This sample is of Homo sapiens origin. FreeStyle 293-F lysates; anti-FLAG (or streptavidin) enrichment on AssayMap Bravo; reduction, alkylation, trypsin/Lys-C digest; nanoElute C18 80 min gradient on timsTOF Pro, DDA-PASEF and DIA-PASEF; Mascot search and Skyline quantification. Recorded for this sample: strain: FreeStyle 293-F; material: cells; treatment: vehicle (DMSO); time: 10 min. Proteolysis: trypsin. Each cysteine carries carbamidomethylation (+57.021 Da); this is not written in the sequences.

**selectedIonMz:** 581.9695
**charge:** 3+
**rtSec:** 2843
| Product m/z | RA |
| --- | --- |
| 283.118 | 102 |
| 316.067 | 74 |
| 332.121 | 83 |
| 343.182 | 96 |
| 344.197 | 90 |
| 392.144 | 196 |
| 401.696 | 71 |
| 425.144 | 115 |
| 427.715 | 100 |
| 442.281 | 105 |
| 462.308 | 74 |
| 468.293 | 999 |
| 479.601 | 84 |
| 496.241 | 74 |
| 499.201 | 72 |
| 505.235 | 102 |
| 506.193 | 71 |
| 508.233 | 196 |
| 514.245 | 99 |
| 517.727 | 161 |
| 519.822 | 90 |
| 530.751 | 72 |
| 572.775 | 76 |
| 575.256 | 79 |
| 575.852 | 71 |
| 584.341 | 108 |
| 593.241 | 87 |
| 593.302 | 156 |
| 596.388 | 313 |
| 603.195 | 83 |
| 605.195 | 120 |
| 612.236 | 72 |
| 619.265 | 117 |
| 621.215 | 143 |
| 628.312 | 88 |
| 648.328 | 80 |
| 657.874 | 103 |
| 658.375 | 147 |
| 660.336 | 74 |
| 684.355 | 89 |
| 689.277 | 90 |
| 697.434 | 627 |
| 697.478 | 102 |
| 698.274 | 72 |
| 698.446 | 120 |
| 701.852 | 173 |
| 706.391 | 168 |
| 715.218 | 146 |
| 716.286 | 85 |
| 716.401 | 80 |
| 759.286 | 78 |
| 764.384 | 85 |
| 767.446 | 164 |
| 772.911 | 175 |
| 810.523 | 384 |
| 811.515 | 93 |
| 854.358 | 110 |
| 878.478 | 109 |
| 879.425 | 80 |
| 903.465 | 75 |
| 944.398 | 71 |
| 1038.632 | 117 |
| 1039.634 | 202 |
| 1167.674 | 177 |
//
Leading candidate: AEDNFEDIITKPPVR (confident)
PTMs: none
Molecular formula: C77H122N20O26
Theoretical neutral mass: 1742.8839 Da
Mass error: +1.6 ppm
Source protein: Cytoplasmic dynein 1 light intermediate chain 1 (DYNC1LI1, Q9Y6G9)
Protein positions: 345-359
Neutral mass: 1742.887 Da
Stretches of unproven order: A1-N4, P12-R15
Explained peaks: 392.144 int FED, 462.308 y_8++, 468.293 y_4, 519.822 y_9++, 584.341 y_10++, 596.388 y_5, 657.874 y_11++, 658.375 y_11++ iso1, 697.434 y_6, 810.523 y_7, 1038.632 y_9, 1167.674 y_10